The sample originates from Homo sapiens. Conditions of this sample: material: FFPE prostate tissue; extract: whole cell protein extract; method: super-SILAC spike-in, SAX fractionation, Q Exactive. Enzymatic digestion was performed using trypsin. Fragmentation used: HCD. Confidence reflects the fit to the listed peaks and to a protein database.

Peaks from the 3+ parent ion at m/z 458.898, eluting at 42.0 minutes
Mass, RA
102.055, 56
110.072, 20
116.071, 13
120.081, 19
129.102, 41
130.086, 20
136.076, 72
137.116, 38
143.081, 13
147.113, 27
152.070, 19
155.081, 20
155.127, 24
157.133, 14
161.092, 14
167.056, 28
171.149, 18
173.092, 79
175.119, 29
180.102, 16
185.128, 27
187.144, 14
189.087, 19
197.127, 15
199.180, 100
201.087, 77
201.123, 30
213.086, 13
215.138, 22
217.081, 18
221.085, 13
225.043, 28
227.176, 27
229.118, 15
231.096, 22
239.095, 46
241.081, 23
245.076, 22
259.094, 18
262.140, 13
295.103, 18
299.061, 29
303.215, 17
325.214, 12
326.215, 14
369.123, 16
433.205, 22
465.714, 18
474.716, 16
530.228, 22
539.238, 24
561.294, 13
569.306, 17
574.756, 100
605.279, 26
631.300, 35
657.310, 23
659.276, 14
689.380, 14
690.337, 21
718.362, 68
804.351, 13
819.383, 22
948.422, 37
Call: LLAEEEEEEKR
How sure: confident, 99%
Chemical formula: C57H95N15O24; Monoisotopic mass: 1373.6674 Da; Intensity explained: 31%; Cleavages seen: 9 of 10; Protein match: E3 ubiquitin-protein ligase RNF168 (RNF168, Q8IYW5); Residues: 149-159; Taxon: Homo sapiens
Annotated peaks:
mz,ion
199.180,a2
574.756,y9(2+)
102.055,E immonium
948.422,y7
631.300,y10(2+)
175.119,y1
227.176,b2
539.238,y8(2+)
530.228,y8-H2O(2+)
819.383,y6
690.337,y5
465.714,y7-H2O(2+)
303.215,y2
474.716,y7(2+)
561.294,y4